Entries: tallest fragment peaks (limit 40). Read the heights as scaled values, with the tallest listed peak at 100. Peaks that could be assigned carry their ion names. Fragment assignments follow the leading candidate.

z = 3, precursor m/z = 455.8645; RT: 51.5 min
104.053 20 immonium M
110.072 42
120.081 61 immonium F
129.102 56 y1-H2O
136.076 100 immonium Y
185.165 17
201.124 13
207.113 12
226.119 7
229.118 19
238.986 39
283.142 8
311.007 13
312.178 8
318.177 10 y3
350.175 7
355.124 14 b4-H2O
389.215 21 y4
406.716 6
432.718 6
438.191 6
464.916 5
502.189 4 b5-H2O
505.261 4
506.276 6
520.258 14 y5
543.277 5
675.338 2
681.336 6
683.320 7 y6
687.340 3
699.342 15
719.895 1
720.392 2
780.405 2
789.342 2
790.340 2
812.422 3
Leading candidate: EAGDFYYMAGNK, fairly confident
Modified residues: none
Precursor error: +0.7 ppm
Explained intensity: 54%
Protein's organism: Mus musculus
Order taken from the database: E1-Y6, G10-K12

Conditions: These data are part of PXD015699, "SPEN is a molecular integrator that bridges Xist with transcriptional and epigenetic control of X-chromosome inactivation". Species sampled: Mus musculus. Sample details: material: nuclear extract; extract: GFP-trap immunoprecipitate. Cleaved with trypsin. MS/MS on Q Exactive HF-X, fragmentation by HCD.